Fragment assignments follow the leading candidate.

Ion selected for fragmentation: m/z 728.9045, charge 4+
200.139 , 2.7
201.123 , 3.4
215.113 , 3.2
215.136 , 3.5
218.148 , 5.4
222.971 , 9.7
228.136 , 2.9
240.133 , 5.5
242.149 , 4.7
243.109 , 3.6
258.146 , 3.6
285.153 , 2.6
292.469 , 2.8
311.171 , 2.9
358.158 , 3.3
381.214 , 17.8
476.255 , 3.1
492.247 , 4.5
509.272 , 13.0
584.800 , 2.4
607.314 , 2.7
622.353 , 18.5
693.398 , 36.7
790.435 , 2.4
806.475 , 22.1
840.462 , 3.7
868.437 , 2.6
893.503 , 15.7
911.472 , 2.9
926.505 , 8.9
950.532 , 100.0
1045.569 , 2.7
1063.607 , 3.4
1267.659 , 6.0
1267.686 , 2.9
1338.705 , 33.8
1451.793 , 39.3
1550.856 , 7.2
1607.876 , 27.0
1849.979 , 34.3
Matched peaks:
200.139 y(2)-18
201.123 y(2)-17
218.148 y(2)
228.136 internal VGA
242.149 internal LQ
243.109 internal GAGG
258.146 b(5)(2+)
285.153 internal VGAG
381.214 y(3)
492.247 y(4)-17
509.272 y(4)
584.800 b(12)(2+)
622.353 y(5)
693.398 y(6)
806.475 y(7)
893.503 y(8)
950.532 y(9)
1063.607 y(10)
1267.686 b(13)
1338.705 b(14)
1451.793 b(15)
1550.856 b(16)
1607.876 b(17)
1849.979 b(21)
Suggested sequence: GLKESGARPGQSVAIVGAGGGLGSLALQYAK
Confidence in the match: 99%
Runners-up: none in contention
Mods: none
Chemical formula: C127H214N38O40
Calculated mass: 2911.5880 Da
Precursor mass error: +0.3 ppm
Bond coverage: 16 of 30
Protein: alcohol dehydrogenase (BJF96_g4110, A0A2J8CIU0)
Location: 164-194
Species: Verticillium dahliae

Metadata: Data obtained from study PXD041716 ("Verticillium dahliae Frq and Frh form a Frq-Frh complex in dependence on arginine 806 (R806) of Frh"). Sample origin: Verticillium dahliae JR2. Conditions of this sample: strain: JR2; material: mycelium; medium: simulated xylem medium; time: 2 days; extract: GFP pull-down eluate. For digestion, trypsin was used. MS/MS acquired on Q Exactive HF. Fragments with a clear isotope pattern were recalculated as singly charged ions.